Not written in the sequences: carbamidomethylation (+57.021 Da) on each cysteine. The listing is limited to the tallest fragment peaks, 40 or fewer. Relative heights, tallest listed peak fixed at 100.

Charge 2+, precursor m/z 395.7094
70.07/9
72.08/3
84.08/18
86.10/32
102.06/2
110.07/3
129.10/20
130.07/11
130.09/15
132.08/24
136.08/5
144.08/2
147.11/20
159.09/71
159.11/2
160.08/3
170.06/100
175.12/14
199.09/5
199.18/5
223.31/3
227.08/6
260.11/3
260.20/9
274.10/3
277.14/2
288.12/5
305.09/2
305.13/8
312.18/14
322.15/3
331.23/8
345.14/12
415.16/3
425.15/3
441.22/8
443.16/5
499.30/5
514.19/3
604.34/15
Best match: WGSEALK
Posterior probability: 95%
Elemental formula: C36H55N9O11
Theoretical neutral mass: 789.4021 Da
Error: +2.7 ppm
Matched intensity: 48%
Bond coverage: 4 of 6
Observed mass: 789.404 Da
Residues whose order the peaks leave open: G2-E4
Peak identities:
147.11,y_1
260.20,y_2
331.23,y_3
604.34,y_6
129.10,y_1-18
130.09,y_1-17
274.10,internal GSE
288.12,internal SEA
345.14,internal GSEA
84.08,immonium K-17
86.10,immonium L/I
102.06,immonium E
159.09,immonium W

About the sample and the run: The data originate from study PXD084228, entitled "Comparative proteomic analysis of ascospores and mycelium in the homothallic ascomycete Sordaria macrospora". The sample derives from Sordaria macrospora. The peptides come from proteins digested with trypsin. Fragmentation: HCD; instrument: Q Exactive HF.